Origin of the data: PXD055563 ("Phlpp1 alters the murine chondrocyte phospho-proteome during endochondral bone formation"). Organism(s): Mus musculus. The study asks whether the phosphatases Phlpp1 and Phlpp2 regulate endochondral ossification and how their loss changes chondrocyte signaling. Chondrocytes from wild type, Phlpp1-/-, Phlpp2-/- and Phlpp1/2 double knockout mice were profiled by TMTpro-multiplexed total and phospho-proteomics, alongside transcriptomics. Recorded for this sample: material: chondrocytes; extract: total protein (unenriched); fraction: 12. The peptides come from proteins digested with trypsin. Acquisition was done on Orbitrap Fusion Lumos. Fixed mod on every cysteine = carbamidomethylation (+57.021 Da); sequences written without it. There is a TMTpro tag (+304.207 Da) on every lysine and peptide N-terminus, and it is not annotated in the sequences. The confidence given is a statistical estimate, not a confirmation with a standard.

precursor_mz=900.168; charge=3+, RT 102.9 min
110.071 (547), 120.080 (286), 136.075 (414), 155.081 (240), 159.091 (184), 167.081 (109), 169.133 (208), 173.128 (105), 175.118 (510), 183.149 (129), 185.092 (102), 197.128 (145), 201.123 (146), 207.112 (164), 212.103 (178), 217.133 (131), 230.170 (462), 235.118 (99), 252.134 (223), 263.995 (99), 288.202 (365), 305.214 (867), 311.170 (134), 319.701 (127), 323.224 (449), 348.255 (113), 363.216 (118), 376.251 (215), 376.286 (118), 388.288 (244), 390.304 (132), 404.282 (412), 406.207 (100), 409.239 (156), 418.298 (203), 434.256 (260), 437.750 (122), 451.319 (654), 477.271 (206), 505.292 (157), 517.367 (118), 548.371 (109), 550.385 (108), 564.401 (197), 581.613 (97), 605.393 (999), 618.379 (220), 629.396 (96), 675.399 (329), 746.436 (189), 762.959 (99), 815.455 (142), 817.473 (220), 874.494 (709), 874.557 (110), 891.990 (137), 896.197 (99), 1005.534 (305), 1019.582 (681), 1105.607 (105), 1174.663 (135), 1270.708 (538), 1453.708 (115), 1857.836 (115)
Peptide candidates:
  EALGAAGMVGLPGPPGPPGYPGK, 0.98
Chemical formula: C111[13C]14H198N26[15N]4O33S
Calculated monoisotopic mass: 2697.4809 Da
Explained intensity: 44%
Bonds covered: 12 of 22
Source protein: Collagen alpha-2(IX) chain (Col9a2, Q07643)
Observed mass: 2697.482 Da
Stretches of unproven order: V9-G13, P14-G16, P17-Y20, P21-G22
Peak labels: 451.319 y1; 605.393 y3; 1019.582 y7; 1270.708 y10; 434.256 b1; 505.292 b2; 618.379 b3; 675.399 b4; 746.436 b5; 817.473 b6; 874.494 b7; 1005.534 b8; 252.134 int. PGP; 406.207 int. PGPPG; 136.075 immonium Y; 305.214 whole tag